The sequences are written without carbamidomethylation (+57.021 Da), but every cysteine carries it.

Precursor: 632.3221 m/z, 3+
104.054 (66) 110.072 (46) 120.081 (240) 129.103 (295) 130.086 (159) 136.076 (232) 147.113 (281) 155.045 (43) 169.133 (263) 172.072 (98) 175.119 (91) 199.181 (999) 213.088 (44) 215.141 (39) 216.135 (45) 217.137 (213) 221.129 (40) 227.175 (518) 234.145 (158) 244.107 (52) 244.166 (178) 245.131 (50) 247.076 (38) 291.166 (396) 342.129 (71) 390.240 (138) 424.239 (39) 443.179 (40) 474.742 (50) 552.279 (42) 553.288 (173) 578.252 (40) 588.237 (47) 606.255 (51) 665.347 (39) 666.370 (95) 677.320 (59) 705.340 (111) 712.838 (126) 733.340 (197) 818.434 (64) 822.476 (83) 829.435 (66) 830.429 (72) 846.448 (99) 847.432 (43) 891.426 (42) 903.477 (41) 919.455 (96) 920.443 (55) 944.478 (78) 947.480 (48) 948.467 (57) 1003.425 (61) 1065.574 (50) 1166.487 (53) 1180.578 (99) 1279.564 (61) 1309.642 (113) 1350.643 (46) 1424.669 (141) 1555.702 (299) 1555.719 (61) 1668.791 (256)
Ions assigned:
* 147.113 = y1+ +K
* 234.145 = y2+ +S
* 291.166 = y3+ +G
* 390.240 = y4+ +V
* 553.288 = y5+ +Y
* 666.370 = y6+ +I
* 822.476 = y7+ +R
* 1065.574 = y9+ +QD
* 1180.578 = y10+ +D
* 1309.642 = y11+ +E
* 1424.669 = y12+ +D
* 712.838 = y12++
* 1555.702 = y13+ +M
* 1668.791 = y14+ +L
* 891.426 = y15++ +L
* 227.175 = b2+ +IL
* 129.103 = y1-H2O+
* 130.086 = y1-NH3+
* 216.135 = y2-H2O+
* 199.181 = a2+
* 217.137 = LM-CO internal
* 245.131 = LM internal
* 247.076 = MD internal
* 104.054 = imm(M)
* 136.076 = imm(Y)
Shortlist:
- ILLMDEDQDRIYVGSK [confident, 99%]
PTMs: none
Formula: C82H135N21O28S
Intensity explained: 63%
Backbone bonds with an ion: 14 of 15
Species: Rattus norvegicus
Observed mass: 1893.944 Da
Order not shown by the fragments: Q8-D9

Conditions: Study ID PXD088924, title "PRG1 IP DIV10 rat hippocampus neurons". Sample: Rattus norvegicus. Experimental condition: material: primary hippocampal neurons, immunoprecipitate; time: 10 days in vitro. Digestion enzyme: trypsin. Spectrometer: Q Exactive HF-X. Fragment peaks have been charge-reduced to 1+ wherever their charge could be determined.